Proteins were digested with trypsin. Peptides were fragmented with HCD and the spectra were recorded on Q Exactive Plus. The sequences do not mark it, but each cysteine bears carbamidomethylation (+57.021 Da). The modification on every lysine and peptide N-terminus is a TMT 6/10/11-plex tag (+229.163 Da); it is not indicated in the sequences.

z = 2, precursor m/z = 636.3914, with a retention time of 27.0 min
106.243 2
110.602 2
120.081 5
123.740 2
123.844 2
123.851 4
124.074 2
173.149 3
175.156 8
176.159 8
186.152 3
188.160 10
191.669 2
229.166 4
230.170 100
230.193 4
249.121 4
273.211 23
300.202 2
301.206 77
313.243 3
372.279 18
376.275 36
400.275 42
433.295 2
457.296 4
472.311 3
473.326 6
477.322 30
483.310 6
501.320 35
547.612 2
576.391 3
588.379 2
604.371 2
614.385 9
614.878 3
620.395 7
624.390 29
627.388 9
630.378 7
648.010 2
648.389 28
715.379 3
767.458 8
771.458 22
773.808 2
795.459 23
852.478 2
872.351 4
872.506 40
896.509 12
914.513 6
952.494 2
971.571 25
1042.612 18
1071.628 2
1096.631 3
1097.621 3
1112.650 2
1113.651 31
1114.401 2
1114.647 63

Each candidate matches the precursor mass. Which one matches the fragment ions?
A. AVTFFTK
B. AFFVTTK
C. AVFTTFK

A, which is AVTFFTK.

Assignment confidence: 99%
Assigned peaks:
m/z 376.275: y1 +K
m/z 477.322: y2 +T
m/z 624.390: y3 +F
m/z 771.458: y4 +F
m/z 872.506: y5 +T
m/z 971.571: y6 +V
m/z 301.206: b1 +A
m/z 400.275: b2 +V
m/z 501.320: b3 +T
m/z 648.389: b4 +F
m/z 795.459: b5 +F
m/z 896.509: b6 +T
m/z 483.310: b3-18
m/z 630.378: b4-18
m/z 273.211: a1
m/z 372.279: a2
m/z 473.326: a3
m/z 620.395: a4
m/z 767.458: a5
m/z 627.388: precursor-18(2+)
m/z 249.121: int. TF
m/z 120.081: Imm-F
m/z 230.170: whole tag